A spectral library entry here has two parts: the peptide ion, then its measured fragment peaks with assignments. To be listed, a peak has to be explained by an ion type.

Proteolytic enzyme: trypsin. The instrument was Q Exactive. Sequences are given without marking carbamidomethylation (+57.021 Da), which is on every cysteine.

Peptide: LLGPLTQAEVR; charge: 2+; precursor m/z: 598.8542
155.081 22 internal-GP
175.119 45 y1
183.149 16 internal-PL-CO
187.144 11 internal-LT-CO
199.180 46 a2
201.123 20 internal-EV-CO
211.144 11 internal-PL
215.139 14 internal-LT
227.175 19 b2
229.118 6 internal-EV
268.165 10 internal-LGP
274.187 19 y2
448.254 7 y8-H2O++
457.258 15 y8++
474.267 17 y4
485.768 6 y9++
602.325 25 y5
703.372 65 y6
816.457 25 y7
913.509 22 y8
970.531 100 y9
Posterior probability: 99%

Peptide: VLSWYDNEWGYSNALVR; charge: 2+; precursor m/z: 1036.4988
136.076 39 imm. Y
159.091 36 imm. W
175.119 58 y1
183.112 7 internal-LS-H2O
185.165 31 a2
201.123 16 internal-LS
213.160 29 b2
246.123 20 internal-SW-CO
274.118 28 internal-SW
274.187 12 y2
282.180 16 b3-H2O
300.191 16 b3
572.349 7 y5
659.385 35 y6
822.445 20 y7
879.468 100 y8
1065.549 89 y9
1194.591 23 y10
1308.631 29 y11
1406.633 6 y12-NH3
1423.655 50 y12
1586.719 36 y13
Posterior probability: 99%

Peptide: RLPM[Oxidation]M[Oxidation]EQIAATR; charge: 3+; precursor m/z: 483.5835
157.108 8 y1-H2O
158.092 10 y1-NH3
175.118 46 y1
184.126 10 b3++
242.197 11 a2
253.165 10 b2-NH3
257.643 28 b4++
259.140 10 y2-NH3
270.191 49 b2
276.166 11 y2
331.161 15 b5++
347.203 23 y3
395.682 8 b6++
418.239 100 y4
450.281 10 b4-CH4SO
514.280 54 b4
521.172 8 internal-PM[Oxidation]M[Oxidation]E
531.323 70 y5
642.354 20 y6-NH3
659.382 35 y6
661.313 14 b5
726.354 11 b6-CH4SO
788.425 14 y7
790.354 12 b6
854.417 16 b7-CH4SO
918.417 18 b7
Posterior probability: 99%